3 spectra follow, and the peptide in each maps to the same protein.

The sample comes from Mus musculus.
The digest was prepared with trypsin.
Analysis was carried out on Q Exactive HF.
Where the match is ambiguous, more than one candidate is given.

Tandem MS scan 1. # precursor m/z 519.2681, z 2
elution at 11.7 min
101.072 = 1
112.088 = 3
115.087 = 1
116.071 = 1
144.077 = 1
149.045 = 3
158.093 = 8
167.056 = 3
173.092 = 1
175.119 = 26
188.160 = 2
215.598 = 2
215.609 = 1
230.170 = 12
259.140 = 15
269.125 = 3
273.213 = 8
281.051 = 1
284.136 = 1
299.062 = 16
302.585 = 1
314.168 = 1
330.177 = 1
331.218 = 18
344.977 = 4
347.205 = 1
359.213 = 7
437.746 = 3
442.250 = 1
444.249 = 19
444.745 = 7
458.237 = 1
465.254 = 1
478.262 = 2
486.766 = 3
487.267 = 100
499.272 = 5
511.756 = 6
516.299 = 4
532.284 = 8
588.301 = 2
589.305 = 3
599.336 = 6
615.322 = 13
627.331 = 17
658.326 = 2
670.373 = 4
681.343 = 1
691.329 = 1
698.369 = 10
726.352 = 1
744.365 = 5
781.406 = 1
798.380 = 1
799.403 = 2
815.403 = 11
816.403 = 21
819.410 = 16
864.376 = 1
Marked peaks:
175.12  y1 +R
347.21  y3 +AT
532.28  y5 +GQ
359.21  b1 +(+229.16)-E
691.33  b4 +M(+15.99)GQ
158.09  y1-NH3
259.14  y2-NH3
330.18  y3-NH3
458.24  y4-NH3
615.32  y6-CH4SO
442.25  b2-CH4SO
499.27  b3-CH4SO
627.33  b4-CH4SO
698.37  b5-CH4SO
331.22  a1
487.27  parent-CH4SO++
101.07  imm. Q
112.09  imm. R-NH3
230.17  intact tag
Suggested sequence: (+229.16)-EM(+15.99)GQATR
ID confidence: 0.98

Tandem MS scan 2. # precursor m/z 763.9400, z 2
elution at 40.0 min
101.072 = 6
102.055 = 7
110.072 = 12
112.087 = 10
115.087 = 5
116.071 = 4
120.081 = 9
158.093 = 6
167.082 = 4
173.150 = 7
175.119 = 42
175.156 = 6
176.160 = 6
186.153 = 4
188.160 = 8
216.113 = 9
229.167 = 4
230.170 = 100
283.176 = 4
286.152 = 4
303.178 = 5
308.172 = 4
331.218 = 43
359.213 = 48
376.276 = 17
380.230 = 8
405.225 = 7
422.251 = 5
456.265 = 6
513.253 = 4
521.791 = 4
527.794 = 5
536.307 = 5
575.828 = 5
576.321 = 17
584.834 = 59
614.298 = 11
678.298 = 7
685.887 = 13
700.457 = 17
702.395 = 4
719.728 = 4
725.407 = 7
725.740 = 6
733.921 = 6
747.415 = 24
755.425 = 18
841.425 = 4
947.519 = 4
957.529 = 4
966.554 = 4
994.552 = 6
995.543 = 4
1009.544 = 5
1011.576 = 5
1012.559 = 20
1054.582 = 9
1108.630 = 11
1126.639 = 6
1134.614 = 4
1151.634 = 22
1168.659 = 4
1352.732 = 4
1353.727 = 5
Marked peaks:
175.12  y1 +R
303.18  y2 +Q
747.42  y6
536.31  y9++ +PAR
1168.66  y10 +P
584.83  y10++
359.21  b1 +(+229.16)-E
456.27  b2 +P
158.09  y1-NH3
286.15  y2-NH3
957.53  y8-NH3
1054.58  y9-NH3
527.79  y9-NH3++
1151.63  y10-NH3
575.83  y10-H2O++
576.32  y10-NH3++
947.52  b7-NH3
331.22  a1
755.43  parent-NH3++
422.25  int. PPAR
101.07  imm. Q
102.06  imm. E
112.09  imm. R-NH3
120.08  imm. F
230.17  intact tag
Suggested sequence: (+229.16)-EPPARPSLFQR
ID confidence: 0.95

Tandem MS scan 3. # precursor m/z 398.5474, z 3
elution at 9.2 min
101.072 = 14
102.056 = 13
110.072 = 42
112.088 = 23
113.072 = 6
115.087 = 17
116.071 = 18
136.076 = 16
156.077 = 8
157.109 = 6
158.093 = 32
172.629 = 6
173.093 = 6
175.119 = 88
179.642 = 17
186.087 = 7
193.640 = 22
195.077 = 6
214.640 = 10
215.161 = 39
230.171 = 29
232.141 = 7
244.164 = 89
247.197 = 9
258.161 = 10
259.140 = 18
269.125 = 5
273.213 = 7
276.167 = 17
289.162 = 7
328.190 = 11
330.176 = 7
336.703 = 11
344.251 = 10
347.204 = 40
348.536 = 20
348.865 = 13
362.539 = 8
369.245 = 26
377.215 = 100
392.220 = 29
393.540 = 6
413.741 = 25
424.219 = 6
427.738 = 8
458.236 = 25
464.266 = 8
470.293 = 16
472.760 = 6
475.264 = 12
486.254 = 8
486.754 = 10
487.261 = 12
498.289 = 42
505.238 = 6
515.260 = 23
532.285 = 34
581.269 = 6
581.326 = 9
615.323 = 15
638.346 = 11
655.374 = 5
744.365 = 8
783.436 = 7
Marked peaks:
175.12  y1 +R
276.17  y2 +T
347.20  y3 +A
475.26  y4 +Q
532.29  y5 +G
193.64  b1++ +(+229.16)-R
258.16  b2++ +E
424.22  b5++ +M(+15.99)GQ
157.11  y1-H2O
158.09  y1-NH3
259.14  y2-NH3
330.18  y3-NH3
458.24  y4-NH3
515.26  y5-NH3
615.32  y6-CH4SO
744.37  y7-CH4SO
498.29  b2-NH3
655.37  b4-CH4SO
783.44  b5-CH4SO
377.22  parent-CH4SO+++
101.07  imm. Q
102.06  imm. E
112.09  imm. R-NH3
230.17  intact tag
Suggested sequence: (+229.16)-REM(+15.99)GQATR
ID confidence: 0.99

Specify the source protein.
Cartilage intermediate layer protein 2 (Cilp2, D3Z7H8).

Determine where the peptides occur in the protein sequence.
EPPARPSLFQR (1112-1122), REMGQATR (1136-1143), EMGQATR (1137-1143).

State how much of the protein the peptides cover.
Residue count: 19 covered of 1162 total (2%).